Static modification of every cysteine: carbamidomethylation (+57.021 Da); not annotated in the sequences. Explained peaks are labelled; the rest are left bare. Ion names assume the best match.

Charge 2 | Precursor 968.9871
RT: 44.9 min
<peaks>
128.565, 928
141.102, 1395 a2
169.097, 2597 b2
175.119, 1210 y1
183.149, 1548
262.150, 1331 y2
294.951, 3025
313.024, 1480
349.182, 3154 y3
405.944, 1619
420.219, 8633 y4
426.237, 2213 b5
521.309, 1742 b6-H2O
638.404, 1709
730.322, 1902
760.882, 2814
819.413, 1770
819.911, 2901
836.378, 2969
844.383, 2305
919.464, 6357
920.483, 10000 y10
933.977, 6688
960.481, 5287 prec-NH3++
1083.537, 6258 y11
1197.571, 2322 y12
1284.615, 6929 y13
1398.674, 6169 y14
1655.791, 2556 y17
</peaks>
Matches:
1) APIGSLNSNYGGSSLVASSR - very high
Elemental formula: C81H133N25O30 | Protein: Transcription factor 12 (TCF12, Q99081) | Residues: 442-461 | Neutral mass: 1935.960 Da

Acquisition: This one is from Homo sapiens. For these spectra the fragmentation method was HCD.